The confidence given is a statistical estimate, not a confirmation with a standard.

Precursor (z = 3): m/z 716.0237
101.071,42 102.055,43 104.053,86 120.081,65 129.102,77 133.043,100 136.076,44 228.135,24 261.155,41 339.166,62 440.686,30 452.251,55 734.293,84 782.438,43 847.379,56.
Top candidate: QVQLLAEMC[Carbamidomethyl]ILIDENDNK, 0.90
Elemental formula: C90H152N24O32S2; Matched intensity: 84%; Bonds covered: 5 of 17; Species: Rattus norvegicus; Order not fixed by the main ion series: Q1-V2, Q3-E7, M8-L11, D13-D16, N17-K18
Peak assignments: 133.043 is imm. C(cam), 104.053 is imm. M, 734.293 is y6, 129.102 is y1-18, 339.166 is b3-17, 847.379 is y7, 452.251 is b4-17, 782.438 is b7, 102.055 is imm. E, 101.071 is a1, 261.155 is y2, 228.135 is b2

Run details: Sample from Rattus norvegicus. Experimental condition: method: nanoLC-MS/MS, data-dependent acquisition, label-free. The protein sample was treated with trypsin for digestion.